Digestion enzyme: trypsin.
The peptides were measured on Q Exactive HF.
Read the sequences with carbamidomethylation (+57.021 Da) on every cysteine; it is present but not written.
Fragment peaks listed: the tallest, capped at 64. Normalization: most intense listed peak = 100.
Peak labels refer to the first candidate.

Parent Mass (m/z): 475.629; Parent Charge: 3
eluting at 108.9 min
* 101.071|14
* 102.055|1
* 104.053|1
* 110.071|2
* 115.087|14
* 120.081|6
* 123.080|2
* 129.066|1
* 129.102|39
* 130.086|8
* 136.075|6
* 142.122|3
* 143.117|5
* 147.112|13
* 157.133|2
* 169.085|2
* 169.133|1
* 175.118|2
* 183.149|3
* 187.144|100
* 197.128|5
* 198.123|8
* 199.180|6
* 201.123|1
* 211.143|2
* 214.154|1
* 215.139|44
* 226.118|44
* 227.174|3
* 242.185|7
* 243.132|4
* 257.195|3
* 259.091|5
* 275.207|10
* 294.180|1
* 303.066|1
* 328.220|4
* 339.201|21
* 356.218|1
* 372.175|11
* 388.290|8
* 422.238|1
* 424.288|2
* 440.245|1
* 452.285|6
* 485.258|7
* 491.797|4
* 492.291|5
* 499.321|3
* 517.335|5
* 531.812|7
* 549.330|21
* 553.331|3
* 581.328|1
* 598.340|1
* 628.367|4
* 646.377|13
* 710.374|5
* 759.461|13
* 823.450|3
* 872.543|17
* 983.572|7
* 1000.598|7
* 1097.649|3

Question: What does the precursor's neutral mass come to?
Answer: 1423.865 Da, obtained as 3 × (m/z − 1.00728).

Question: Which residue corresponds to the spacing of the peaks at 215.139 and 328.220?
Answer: The match is leucine or isoleucine (L/I): gap 113.081, residue mass 113.084.

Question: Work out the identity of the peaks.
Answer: Imm-Q at 101.071, Imm-E at 102.055, y1-H2O at 129.102, y1-NH3 at 130.086, y1 at 147.112, int(IP-CO) at 183.149, a2 at 187.144, b2-H2O at 197.128, int(PQ-CO) at 198.123, int(LI-CO) at 199.180, int(IP) at 211.143, b2 at 215.139, int(PQ) at 226.118, int(LI) at 227.174, int(LK) at 242.185, int(IE) at 243.132, y2-H2O at 257.195, int(EE) at 259.091, y2 at 275.207, b3 at 328.220, int(IPQ) at 339.201, int(IIE) at 356.218, int(IEE) at 372.175, y3 at 388.290, int(LIPQ) at 452.285, int(IIEE) at 485.258, y8-H2O++ at 491.797, y8-NH3++ at 492.291, y4-H2O at 499.321, y4 at 517.335, y9++ at 549.330, b5 at 553.331, int(PQIIE) at 581.328, y5-H2O at 628.367, y5 at 646.377, int(PQIIEE) at 710.374, y6 at 759.461, y7 at 872.543, y8-NH3 at 983.572, y8 at 1000.598, y9 at 1097.649

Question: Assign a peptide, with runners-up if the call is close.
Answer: TLIPQIIEELKK (confident, 99%)

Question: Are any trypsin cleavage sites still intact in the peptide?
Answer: 1 (after K11).

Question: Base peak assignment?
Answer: The ion a2 accounts for m/z 187.144: the first 2 residues (TL), charge 1+, minus CO.

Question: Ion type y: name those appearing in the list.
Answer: y1, y2, y3, y4, y5, y6, y7, y8 and y9.

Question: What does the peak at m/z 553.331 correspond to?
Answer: The annotation at m/z 553.331 is b5, which stands for the first 5 residues (TLIPQ), charge 1+.